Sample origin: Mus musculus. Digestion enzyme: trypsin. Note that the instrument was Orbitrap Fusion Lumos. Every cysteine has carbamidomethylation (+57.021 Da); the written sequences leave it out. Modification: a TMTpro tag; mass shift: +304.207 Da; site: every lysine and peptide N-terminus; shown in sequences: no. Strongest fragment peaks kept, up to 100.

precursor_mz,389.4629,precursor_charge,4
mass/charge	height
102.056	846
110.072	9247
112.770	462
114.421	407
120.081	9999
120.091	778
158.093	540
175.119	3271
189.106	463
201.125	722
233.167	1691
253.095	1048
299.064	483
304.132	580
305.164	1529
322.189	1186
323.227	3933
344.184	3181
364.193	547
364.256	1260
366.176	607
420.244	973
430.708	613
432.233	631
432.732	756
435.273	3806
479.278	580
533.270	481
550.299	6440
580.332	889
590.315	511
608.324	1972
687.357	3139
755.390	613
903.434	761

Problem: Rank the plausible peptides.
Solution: IFSSEHDIFR (confidence 99%)

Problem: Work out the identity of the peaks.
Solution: 175.119 = y1, 322.189 = y2, 435.273 = y3, 550.299 = y4, 687.357 = y5, 344.184 = y5++, 903.434 = y7, 158.093 = y1-NH3, 305.164 = y2-NH3, 533.270 = y4-NH3, 608.324 = b8-H2O++, 253.095 = internal HD, 366.176 = internal HDI, 102.056 = immonium E, 110.072 = immonium H, 120.081 = immonium F

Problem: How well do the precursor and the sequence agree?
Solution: The m/z calculates to 389.4613, so the error is +4.0 ppm.

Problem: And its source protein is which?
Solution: Long-chain specific acyl-CoA dehydrogenase, mitochondrial (Acadl, P51174), residues 52 to 61.

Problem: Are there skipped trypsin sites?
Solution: No missed cleavages.

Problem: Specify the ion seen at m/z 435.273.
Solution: That peak, m/z 435.273, is y3: the last 3 residues (IFR), charge 1+.